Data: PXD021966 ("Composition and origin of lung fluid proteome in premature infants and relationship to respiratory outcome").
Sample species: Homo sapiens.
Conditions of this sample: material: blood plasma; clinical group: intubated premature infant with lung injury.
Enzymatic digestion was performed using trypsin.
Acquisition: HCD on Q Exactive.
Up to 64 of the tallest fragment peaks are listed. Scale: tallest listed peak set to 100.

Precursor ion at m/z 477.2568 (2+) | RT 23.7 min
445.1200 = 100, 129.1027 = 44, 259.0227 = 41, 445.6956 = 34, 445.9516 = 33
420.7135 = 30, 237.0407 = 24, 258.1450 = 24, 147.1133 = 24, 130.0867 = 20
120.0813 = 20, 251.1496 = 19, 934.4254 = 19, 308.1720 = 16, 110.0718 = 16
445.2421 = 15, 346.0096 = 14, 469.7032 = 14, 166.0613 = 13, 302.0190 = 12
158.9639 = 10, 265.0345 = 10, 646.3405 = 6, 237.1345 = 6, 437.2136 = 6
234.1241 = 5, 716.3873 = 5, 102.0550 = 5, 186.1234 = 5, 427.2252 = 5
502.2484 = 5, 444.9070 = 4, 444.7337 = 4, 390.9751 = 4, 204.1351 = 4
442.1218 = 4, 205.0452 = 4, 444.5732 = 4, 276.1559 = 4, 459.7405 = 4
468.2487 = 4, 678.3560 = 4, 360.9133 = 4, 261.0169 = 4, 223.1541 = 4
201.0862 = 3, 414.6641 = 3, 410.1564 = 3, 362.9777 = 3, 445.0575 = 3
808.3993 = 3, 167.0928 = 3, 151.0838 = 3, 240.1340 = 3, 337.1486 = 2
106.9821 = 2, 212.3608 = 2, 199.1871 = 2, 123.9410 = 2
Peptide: LH[Carbamidomethyl]ELQEK
Confidence in the match: outside chance
Competing matches: none
Peak labels: y1-H2O+ at 129.1027; y6++ at 420.7135; y2-H2O+ at 258.1450; y1+ at 147.1133; y1-NH3+ at 130.0867; b2+ at 308.1720; immonium H at 110.0718; y5+ at 646.3405; b3+ at 437.2136; immonium E at 102.0550; y2+ at 276.1559; precursor-H2O++ at 468.2487; b5+ at 678.3560